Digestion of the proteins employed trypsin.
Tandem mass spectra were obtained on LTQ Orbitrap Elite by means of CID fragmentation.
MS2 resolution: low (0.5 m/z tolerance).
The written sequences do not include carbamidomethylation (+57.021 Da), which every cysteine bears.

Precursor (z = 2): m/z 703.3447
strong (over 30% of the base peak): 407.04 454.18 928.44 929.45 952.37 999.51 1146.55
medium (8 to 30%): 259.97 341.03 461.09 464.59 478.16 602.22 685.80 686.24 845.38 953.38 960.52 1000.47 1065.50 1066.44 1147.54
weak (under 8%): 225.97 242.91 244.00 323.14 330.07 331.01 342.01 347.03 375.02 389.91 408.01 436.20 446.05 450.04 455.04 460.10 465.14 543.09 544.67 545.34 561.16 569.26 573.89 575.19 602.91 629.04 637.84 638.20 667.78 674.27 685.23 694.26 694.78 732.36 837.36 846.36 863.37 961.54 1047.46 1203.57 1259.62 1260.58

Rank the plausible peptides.
MQFAPQQDEALK, probability 0.99

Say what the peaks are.
y8: 928.44
y10: 1146.55
y9: 999.51
y8 iso1: 929.45
b3: 407.04
b4: 478.16
y10 iso1: 1147.54
b2 or y2: 259.97
b6-NH3 or y6-NH3: 686.24
y9 iso1: 1000.47
y8^2: 464.59
b4-NH3: 461.09
precursor-H2O^2: 694.26
b11: 1259.62
b3 iso1: 408.01
a4: 450.04
a9: 1047.46
y11^2: 637.84
b11 iso1: 1260.58

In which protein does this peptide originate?
ATP-binding protein (A4U53_29395, A0A179BFL2, Rhizobium leguminosarum), residues 1 to 12 (not unique: other genes encoding it, 6).

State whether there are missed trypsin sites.
None were missed.

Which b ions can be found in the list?
b3, b4 and b11.

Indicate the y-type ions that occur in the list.
y8, y9, y10 and y11.